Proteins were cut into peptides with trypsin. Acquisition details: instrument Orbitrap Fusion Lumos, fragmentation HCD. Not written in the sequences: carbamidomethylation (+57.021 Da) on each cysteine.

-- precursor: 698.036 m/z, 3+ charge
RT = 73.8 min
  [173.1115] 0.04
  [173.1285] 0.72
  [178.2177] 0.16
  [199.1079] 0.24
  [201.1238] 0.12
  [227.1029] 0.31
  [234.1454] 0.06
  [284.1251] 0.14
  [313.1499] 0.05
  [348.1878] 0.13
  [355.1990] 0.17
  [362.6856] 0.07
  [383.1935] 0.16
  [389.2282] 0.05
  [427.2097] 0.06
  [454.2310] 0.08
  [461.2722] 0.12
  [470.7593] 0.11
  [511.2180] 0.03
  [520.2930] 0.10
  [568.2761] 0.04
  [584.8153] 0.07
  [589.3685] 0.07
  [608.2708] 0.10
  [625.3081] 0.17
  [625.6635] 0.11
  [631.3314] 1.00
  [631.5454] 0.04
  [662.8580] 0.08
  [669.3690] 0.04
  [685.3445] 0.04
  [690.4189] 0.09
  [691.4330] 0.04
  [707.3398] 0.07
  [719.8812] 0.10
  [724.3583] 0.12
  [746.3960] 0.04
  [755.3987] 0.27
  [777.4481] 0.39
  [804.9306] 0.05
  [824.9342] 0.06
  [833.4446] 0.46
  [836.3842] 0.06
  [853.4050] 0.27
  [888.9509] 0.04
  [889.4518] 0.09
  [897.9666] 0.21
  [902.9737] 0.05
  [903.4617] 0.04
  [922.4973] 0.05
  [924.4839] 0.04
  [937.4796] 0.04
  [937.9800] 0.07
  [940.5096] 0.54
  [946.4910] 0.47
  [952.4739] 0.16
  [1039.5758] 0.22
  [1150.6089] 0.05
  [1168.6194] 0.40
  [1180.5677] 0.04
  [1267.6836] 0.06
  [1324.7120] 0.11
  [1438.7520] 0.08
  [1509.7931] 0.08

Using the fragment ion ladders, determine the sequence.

The precursor at m/z 698.036, charge 3+, has a neutral mass of 2091.086 Da.

y series read C-terminus first; origin at water plus a proton (19.018):
y2 234.1454: +215.1276 = a mass that would fit K + S
y3 348.1878: +114.0424 = N
y4 461.2722: +113.0844 = L/I
y5 589.3685: +128.0963 = K
y6 690.4189: +101.0504 = T
y7 777.4481: +87.0292 = S
y8 940.5096: +163.0615 = Y
y9 1039.5758: +99.0662 = V
y10 1168.6194: +129.0436 = E
y11 1267.6836: +99.0642 = V
y12 1324.7120: +57.0284 = G
y13 1438.7520: +114.0400 = N
y14 1509.7931: +71.0411 = A
From the last y ion to the whole peptide (MH+): 582.30 = residues left unassigned

With a proton (1.007) as the starting point, the b ladder from the N-terminus reads:
b2 201.1238: +200.1165 = a mass that would fit L/I + S, or T + V
b(n) 924.4839: +723.3601 = residues left unassigned

The complement of y 1509.7931 lies 382.18 from b 201.1238: residues left unassigned

These singly charged ions give only part of the sequence: <gap 200.1165><gap 382.18>ANGVEVYSTKLN<gap 215.1276>. Each L may be isoleucine.

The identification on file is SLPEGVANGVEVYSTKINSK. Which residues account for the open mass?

Gap 200.1165 -> SL (200.116)
Gap 382.18 -> PEGV (382.185)
Gap 215.1276 -> SK (215.127)
Its calculated mass is 2091.085 Da, and the precursor gives 2091.086.

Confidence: firm
Peak labels: 631.3314 [y18+++], 173.1285 [a2], 940.5096 [y8], 946.4910 [y18++], 833.4446 [y16++], 1168.6194 [y10], 777.4481 [y7], 227.1029 [int(PE)], 755.3987 [y14++], 199.1079 [int(PE-CO)], 1039.5758 [y9], 897.9666 [y17++], 383.1935 [int(PEGV)], 284.1251 [int(PEG)], 348.1878 [y3], 201.1238 [b2], 461.2722 [y4], 470.7593 [y8++], 1324.7120 [y12], 719.8812 [y13++], 520.2930 [y9++], 889.4518 [y17-NH3++], 690.4189 [y6], 1509.7931 [y14], 662.8580 [y12++], 454.2310 [int(PEGVA)], 1438.7520 [y13], 584.8153 [y10++], 589.3685 [y5], 937.9800 [y18-NH3++], 234.1454 [y2], 824.9342 [y16-NH3++], 1267.6836 [y11], 389.2282 [y7++], 804.9306 [y15++], 1150.6089 [y10-H2O], 922.4973 [y8-H2O], 568.2761 [int(PEGVAN)], 937.4796 [y18-H2O++], 746.3960 [y14-H2O++], 924.4839 [b10]